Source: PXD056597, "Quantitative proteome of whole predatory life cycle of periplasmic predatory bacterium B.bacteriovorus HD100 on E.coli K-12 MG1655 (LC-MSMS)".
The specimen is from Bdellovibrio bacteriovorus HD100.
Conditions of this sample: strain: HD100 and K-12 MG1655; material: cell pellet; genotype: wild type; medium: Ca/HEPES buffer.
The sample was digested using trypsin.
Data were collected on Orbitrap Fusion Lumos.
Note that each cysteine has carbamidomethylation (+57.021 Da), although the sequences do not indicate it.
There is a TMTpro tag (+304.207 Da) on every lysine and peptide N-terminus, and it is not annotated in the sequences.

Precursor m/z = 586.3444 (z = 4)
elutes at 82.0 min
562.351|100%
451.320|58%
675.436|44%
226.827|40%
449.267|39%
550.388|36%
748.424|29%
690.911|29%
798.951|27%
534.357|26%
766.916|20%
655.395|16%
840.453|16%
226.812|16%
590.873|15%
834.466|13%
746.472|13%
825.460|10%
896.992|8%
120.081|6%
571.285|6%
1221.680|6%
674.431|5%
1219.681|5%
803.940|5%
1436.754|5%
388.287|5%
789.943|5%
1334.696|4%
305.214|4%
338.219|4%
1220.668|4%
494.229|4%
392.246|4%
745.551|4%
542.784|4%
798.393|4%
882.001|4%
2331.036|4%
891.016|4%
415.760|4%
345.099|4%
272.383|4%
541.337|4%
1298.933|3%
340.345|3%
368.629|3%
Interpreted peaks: 451.320 y1, 550.388 y2, 541.337 y6++, 590.873 y7++, 655.395 y8++, 690.911 y9++, 748.424 y10++, 798.951 y11++, 834.466 y12++, 891.016 y13++, 392.246 b1, 449.267 b2, 562.351 b3, 675.436 b4, 746.472 b5, 766.916 b12++, 840.453 b13++, 896.992 b14++, 789.943 y11-H2O++, 825.460 y12-H2O++, 882.001 y13-H2O++, 534.357 a3, 120.081 imm F, 305.214 cleaved tag
Possible sequences:
1) SGILATDAEVRDFIVK: very high, 99%
Chemical formula: C93[13C]14H178N22[15N]4O31
Theoretical neutral mass: 2341.3502 Da
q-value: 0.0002
Protein: Uncharacterized protein (Bd2456, Q6MKE2)
Protein positions: 109-124
Protein's organism: Bdellovibrio bacteriovorus
Precursor neutral mass: 2341.348 Da
Order not shown by the fragments: R11-D12